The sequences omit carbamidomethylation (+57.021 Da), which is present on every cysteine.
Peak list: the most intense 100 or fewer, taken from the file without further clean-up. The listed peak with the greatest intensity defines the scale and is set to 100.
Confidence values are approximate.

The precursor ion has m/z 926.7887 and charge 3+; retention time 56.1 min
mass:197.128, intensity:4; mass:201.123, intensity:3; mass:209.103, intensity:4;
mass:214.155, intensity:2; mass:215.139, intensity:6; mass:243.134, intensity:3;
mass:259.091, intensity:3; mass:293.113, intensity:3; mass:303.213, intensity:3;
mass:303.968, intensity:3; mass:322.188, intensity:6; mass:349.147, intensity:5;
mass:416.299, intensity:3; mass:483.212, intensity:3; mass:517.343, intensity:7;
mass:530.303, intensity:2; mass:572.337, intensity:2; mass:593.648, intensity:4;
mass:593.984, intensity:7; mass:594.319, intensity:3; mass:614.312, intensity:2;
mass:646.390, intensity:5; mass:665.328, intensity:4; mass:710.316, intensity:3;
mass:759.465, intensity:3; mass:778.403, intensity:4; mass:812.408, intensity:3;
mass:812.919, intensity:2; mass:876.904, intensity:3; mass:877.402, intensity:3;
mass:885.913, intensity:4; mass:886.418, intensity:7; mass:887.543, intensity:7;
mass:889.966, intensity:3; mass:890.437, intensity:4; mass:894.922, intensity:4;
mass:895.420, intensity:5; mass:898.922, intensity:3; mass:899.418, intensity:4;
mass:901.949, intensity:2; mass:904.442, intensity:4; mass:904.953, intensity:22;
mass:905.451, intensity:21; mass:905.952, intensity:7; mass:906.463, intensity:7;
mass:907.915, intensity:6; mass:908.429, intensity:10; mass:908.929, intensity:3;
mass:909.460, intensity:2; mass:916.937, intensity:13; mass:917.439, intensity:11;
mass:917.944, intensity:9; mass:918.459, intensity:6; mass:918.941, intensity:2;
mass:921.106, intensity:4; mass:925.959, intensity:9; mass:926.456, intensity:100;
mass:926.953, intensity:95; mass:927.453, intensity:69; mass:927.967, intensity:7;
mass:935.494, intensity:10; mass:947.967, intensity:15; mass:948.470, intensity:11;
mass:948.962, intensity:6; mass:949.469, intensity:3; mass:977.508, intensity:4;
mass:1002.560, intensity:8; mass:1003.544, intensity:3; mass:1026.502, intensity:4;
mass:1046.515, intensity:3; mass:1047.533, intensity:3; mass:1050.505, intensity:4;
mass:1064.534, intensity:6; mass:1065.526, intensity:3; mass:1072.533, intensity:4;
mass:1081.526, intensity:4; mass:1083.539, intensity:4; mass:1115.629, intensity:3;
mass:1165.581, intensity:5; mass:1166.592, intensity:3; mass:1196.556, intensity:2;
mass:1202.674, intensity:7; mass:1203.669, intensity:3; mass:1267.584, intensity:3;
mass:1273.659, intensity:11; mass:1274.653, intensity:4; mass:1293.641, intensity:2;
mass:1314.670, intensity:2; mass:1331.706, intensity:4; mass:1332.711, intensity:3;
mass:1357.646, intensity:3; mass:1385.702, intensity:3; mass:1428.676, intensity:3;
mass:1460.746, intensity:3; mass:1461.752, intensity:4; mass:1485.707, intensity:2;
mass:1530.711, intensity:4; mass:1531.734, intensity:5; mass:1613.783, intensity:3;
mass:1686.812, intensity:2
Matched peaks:
m/z 665.328: y5
m/z 778.403: y6 +I
m/z 977.508: y8 +AQ
m/z 1064.534: y9 +S
m/z 1165.581: y10 +T
m/z 1293.641: y12 +GA
m/z 243.134: b2 +EL
m/z 614.312: b5 +EEI
m/z 1357.646: b11
m/z 1428.676: b12 +A
m/z 1485.707: b13 +G
m/z 1613.783: b15 +GA
m/z 1046.515: y9-H2O
m/z 483.212: b4-H2O
m/z 215.139: a2
m/z 905.451: precursor-CH4SO³⁺
m/z 1166.592: y10 iso1
First choice: ELEEISERLEEAGGATSAQIEM[Oxidation]NKK (very high)
Modified residues: oxidation on M22; Calculated monoisotopic mass: 2777.3389 Da; Matched intensity: 11%; Observed mass: 2777.344 Da; Order not shown by the fragments: E1-L2, E3-I5, S6-E11, G14-A15, A18-Q19, E21-K25

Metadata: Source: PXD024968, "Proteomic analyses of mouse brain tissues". The sample analysed here came from Mus musculus. Tissue proteins run briefly into an SDS-PAGE gel, single band excised, trypsin digested; label-free shotgun LC-MS/MS on a Q Exactive HF; Mascot search against mouse SwissProt. Cleavage enzyme: trypsin. Recorded with HCD fragmentation (instrument: Q Exactive HF).